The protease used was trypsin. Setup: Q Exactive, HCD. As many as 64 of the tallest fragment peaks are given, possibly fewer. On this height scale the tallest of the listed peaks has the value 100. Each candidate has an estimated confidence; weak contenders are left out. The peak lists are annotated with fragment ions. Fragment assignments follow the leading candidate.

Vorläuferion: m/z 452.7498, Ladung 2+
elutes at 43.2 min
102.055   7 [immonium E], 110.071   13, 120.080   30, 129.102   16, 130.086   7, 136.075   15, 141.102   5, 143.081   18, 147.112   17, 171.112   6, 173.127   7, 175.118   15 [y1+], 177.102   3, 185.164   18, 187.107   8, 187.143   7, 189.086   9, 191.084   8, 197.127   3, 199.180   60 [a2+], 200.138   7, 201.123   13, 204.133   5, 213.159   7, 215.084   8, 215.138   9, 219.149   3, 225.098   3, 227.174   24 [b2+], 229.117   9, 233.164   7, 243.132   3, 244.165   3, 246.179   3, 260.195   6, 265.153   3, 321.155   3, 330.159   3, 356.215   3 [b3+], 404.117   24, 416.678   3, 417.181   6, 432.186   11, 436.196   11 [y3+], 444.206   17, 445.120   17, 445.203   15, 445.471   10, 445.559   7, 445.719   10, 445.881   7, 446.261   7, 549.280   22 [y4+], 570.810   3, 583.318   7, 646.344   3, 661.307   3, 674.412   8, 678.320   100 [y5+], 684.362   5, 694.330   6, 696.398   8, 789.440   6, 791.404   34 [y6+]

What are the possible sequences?
ILEIC(cam)TR (95%)